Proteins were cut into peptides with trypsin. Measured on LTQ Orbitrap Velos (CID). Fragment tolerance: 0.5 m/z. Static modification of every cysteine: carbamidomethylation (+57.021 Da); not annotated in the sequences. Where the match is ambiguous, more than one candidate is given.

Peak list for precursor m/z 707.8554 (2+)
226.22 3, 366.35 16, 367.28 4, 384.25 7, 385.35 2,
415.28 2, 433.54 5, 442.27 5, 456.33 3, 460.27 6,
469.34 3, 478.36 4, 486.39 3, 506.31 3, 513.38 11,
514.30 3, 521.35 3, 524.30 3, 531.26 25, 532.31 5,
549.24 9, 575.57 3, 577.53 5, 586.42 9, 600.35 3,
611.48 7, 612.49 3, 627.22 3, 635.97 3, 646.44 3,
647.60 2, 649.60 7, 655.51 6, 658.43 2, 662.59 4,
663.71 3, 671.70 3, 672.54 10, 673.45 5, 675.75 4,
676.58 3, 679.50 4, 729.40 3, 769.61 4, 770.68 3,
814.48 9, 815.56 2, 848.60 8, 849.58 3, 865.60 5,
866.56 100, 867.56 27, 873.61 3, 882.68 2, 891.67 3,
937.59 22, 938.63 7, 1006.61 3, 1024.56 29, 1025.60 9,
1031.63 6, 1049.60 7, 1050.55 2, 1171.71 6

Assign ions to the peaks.
y3 +PNK[Label:13C(6)15N(2)] at 366.35, y5 +GT at 524.30, y6 +S at 611.48, y8 +SA at 769.61, y9 +P at 866.56, y10 +A at 937.59, y10++ at 469.34, y11 +S at 1024.56, y12 +F at 1171.71, y12++ at 586.42, y13++ +V at 635.97, y14++ +S at 679.50, b5 at 478.36, b6 +A at 549.24, b7 +P at 646.44, b10 +SAS at 891.67, b12 +GT at 1049.60, y5-H2O at 506.31, y9-H2O at 848.60, y11-H2O at 1006.61, b3-H2O at 226.22, b6-H2O at 531.26, b10-H2O at 873.61, b12-H2O at 1031.63, a6 at 521.35, y3 isotope at 367.28, b6-H2O isotope at 532.31, y6 isotope at 612.49, y9 isotope at 867.56, y10 isotope at 938.63, y11 isotope at 1025.60, b12 isotope at 1050.55

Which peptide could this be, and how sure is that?
GSVFSAPSASGTPNK[Label:13C(6)15N(2)]
Probability correct: 99%

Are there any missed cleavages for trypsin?
No, none.